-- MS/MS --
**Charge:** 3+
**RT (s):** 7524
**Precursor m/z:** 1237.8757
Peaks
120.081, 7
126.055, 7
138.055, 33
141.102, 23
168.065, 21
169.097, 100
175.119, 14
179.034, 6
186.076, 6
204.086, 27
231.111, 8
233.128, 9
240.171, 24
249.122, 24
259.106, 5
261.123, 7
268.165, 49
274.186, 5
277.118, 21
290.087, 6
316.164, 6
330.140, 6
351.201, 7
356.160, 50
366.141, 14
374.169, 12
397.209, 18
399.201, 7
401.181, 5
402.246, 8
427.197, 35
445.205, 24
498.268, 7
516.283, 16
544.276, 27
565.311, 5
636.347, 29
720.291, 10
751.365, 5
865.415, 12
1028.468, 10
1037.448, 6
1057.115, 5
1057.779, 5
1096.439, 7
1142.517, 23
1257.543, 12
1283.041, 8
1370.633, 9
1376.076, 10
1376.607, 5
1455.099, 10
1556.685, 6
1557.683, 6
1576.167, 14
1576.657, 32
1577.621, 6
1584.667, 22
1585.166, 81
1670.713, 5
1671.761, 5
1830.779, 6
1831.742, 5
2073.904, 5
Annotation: {"175.119": "y1 +R", "274.186": "y2 +V", "402.246": "y3 +Q", "565.311": "y4 +Y", "636.347": "y5 +A", "751.365": "y6 +D", "865.415": "y7 +N", "1028.468": "y8 +Y", "1142.517": "y9 +N", "1257.543": "y10 +D", "1370.633": "y11 +I", "1556.685": "y13 +GE", "1670.713": "y14 +N", "1830.779": "y15 +C[Carbamidomethyl]", "1584.667": "y26^2", "277.118": "b2 +EF", "374.169": "b3 +P", "445.205": "b4 +A", "544.276": "b5 +V", "1576.167": "y26-NH3^2", "259.106": "b2-H2O", "356.160": "b3-H2O", "427.197": "b4-H2O", "249.122": "a2", "516.283": "a5", "268.165": "internal PAV", "316.164": "internal FPA", "120.081": "Imm-F", "1557.683": "y13 iso1", "1576.657": "y26-NH3^2 iso1", "1585.166": "y26^2 iso1"}
Top candidate: EFPAVPYSAWDFNDNKC[Carbamidomethyl]NGEIDNYNDAYQVR, almost certain, 99%
Mods: carbamidomethylation on C17; Molecular formula: C164H227N43O55S; Theoretical neutral mass: 3710.6008 Da; Bond coverage: 18 of 30; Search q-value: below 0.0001; Measured neutral mass: 3710.605 Da; Residues whose order the peaks leave open: E1-F2, P6-K16, G19-E20

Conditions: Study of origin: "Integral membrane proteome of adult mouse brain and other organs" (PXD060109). Organism(s): Mus musculus. The sample: genotype: wild type; material: spleen; extract: integral membrane fraction (carbonate-extracted); time: adult. Proteolysis: trypsin.